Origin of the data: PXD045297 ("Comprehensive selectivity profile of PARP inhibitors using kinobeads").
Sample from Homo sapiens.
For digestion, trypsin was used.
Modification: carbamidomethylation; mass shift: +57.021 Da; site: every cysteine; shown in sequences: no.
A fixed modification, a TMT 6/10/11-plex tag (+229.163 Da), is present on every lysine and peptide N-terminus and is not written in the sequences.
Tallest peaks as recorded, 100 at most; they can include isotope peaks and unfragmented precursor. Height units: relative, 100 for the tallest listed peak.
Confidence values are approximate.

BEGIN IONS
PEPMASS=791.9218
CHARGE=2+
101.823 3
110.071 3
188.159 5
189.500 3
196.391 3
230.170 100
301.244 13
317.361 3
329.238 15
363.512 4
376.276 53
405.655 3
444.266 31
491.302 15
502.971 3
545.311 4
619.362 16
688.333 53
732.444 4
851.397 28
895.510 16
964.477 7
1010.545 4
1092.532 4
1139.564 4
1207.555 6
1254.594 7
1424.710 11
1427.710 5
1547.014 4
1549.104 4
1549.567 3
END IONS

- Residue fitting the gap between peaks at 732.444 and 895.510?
  The residue matching the gap of 163.066 is tyrosine (Y), residue mass 163.063.

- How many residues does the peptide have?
  The peptide is 9 residues long.

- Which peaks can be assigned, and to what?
  y1 376.276, y2 491.302, y3 619.362, y4 732.444, y5 895.510, y6 1010.545, y7 1139.564, y8 1254.594, b1 329.238, b2 444.266, b4 688.333, b5 851.397, b6 964.477, b7 1092.532, b8 1207.555, a1 301.244, a3 545.311, cleaved tag 230.170

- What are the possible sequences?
  VDEDYIQDK [99%]

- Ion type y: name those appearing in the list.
  y1, y2, y3, y4, y5, y6, y7 and y8.

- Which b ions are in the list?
  b1, b2, b4, b5, b6, b7 and b8.

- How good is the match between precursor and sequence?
  -0.1 ppm, based on a calculated m/z of 791.9219.